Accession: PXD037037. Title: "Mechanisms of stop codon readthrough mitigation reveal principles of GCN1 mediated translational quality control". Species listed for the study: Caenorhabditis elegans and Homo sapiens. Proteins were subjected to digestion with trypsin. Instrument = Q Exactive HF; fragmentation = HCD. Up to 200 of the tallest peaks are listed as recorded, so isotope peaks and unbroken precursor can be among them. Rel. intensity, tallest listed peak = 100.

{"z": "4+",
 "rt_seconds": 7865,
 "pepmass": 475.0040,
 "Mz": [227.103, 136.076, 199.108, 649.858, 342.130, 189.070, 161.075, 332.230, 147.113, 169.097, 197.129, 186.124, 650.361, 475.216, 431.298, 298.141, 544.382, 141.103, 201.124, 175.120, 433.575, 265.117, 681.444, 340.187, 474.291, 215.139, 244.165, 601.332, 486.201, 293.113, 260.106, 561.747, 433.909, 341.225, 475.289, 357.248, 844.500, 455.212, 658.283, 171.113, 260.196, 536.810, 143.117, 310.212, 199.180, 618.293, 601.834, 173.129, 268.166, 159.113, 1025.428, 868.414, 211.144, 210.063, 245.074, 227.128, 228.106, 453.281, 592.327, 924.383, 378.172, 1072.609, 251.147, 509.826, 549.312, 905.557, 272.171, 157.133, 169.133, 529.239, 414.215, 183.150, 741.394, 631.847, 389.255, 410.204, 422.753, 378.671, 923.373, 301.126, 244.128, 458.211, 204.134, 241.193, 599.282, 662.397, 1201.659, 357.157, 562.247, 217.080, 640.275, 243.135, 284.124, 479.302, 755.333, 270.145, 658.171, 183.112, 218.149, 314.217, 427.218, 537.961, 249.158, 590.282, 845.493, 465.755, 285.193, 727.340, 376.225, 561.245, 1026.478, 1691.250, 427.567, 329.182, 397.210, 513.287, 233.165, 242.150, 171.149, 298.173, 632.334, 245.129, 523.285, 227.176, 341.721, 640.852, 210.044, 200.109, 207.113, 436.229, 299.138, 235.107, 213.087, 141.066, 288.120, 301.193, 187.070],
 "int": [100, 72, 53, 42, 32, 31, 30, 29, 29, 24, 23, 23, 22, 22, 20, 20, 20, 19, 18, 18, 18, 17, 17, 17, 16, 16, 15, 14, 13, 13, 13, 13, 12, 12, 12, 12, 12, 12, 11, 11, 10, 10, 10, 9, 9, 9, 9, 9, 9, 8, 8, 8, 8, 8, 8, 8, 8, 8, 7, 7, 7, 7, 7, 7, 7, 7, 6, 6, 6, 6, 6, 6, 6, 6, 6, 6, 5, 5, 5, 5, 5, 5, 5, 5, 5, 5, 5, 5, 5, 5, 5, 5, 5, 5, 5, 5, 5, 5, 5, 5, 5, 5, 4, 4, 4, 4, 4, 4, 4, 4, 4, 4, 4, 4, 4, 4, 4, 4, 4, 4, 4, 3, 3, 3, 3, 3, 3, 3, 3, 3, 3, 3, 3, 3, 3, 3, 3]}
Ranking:
  GMAPELPEDLYHLVK[+57.0215]K, 65%
  GMAPELPEDLYHLVKK[+57.0215], 10%
The site of the modification is ambiguous.
Precursor neutral mass: 1895.987 Da
Annotated peaks, assuming the first:
y1	147.11
y2	332.23
y3	431.30
y4	544.38
y5	681.44
y5^2	341.23
y6	844.50
y6^2	422.75
y7^2	479.30
y8	1072.61
y8^2	536.81
y9	1201.66
y9^2	601.33
y10^2	649.86
y10^3	433.58
b2	189.07
b3	260.11
b4	357.16
b5	486.20
b6	599.28
y2-H2O	314.22
y9-H2O^2	592.33
y10-H2O^2	640.85
a2	161.08
internal-APE	298.14
internal-PEL	340.19
internal-PED	342.13
internal-LYH	414.22
internal-LPED	455.21
internal-DLYH	529.24
internal-PEDLYH	755.33
imm Y	136.08
y10^3+i	433.91
y9^2+i	601.83
y10^2+i	650.36